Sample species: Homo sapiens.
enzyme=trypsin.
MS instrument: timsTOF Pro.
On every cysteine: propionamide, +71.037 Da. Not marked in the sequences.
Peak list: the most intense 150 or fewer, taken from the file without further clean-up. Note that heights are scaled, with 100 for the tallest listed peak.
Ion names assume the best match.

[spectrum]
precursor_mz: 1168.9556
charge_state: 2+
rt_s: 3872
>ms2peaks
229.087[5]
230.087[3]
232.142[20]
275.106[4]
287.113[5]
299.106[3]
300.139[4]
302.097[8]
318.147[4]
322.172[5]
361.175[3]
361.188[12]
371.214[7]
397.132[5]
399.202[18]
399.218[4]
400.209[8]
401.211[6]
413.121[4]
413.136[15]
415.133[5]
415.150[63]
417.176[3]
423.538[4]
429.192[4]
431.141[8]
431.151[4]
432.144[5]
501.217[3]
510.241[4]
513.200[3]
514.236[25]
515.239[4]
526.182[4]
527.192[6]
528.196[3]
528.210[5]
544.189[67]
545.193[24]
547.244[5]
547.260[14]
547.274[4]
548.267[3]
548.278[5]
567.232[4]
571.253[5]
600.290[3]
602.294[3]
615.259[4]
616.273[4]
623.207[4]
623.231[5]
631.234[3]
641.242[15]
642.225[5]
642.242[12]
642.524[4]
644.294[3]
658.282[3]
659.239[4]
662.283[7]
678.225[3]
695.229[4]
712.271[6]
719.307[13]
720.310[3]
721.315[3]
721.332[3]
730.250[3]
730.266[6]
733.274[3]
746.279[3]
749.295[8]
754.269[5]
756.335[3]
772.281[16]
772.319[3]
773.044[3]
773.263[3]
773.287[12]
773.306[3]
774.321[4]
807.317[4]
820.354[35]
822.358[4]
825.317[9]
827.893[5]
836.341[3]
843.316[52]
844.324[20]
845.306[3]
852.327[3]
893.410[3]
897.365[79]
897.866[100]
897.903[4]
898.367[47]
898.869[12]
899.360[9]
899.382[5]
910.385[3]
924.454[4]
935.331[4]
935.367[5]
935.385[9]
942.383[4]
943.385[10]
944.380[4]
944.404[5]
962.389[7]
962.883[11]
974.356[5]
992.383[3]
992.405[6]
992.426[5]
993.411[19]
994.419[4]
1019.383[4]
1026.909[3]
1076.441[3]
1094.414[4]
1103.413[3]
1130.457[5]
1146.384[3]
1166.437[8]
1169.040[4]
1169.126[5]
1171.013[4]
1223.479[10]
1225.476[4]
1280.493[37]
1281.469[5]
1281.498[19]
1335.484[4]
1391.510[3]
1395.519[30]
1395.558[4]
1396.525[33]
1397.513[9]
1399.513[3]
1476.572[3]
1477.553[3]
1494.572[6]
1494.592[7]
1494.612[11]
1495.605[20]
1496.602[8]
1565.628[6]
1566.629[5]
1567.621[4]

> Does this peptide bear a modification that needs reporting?
Yes, it carries acetylation on the N-terminus.

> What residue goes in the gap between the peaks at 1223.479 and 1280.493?
A gap of 57.014 fits glycine (G), residue mass 57.021.

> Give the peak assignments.
232.14: y2+ | 361.19: y3+ | 547.26: y4+ | 662.28: y5+ | 719.31: y6+ | 820.35: y7+ | 935.39: y8+ | 992.41: y9+ | 1166.44: y10+ | 1223.48: y11+ | 1280.49: y12+ | 1395.52: y13+ | 1494.59: y14+ | 1565.63: y15+ | 897.37: y17++ | 415.15: b4+ | 544.19: b5+ | 641.24: b6+ | 772.28: b7+ | 843.32: b8+ | 942.38: b9+ | 1476.57: y14-H2O+ | 1477.55: y14-NH3+ | 774.32: y15-H2O++ | 1103.41: y21-H2O++ | 397.13: b4-H2O+ | 526.18: b5-H2O+ | 623.23: b6-H2O+ | 754.27: b7-H2O+ | 825.32: b8-H2O+ | 300.14: internal PMA | 302.10: internal DGE | 431.14: internal DGEE | 514.24: internal PMAVD | 571.25: internal PMAVDG | 515.24: internal PMAVD isotope | 545.19: b5+ isotope | 548.27: y4+ isotope | 642.24: b6+ isotope | 720.31: y6+ isotope | 721.32: y6+ 2nd isotope | 844.32: b8+ isotope | 897.87: y17++ isotope | 898.37: y17++ 2nd isotope | 898.87: y17++ 3rd isotope | 1281.50: y12+ isotope | 1396.53: y13+ isotope | 1566.63: y15+ isotope | 1567.62: y15+ 2nd isotope

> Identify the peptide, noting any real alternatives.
{"[Acetyl]-ADGEEPMAVDGGCGDTGDWEGR": "99%"}

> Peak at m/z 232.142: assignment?
m/z 232.142 is assigned as y2+, that is, the last 2 residues (GR), charge 1+.

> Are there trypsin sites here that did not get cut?
There are none.

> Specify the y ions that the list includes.
y2, y3, y4, y5, y6, y7, y8, y9, y10, y11, y12, y13, y14, y15 and y17.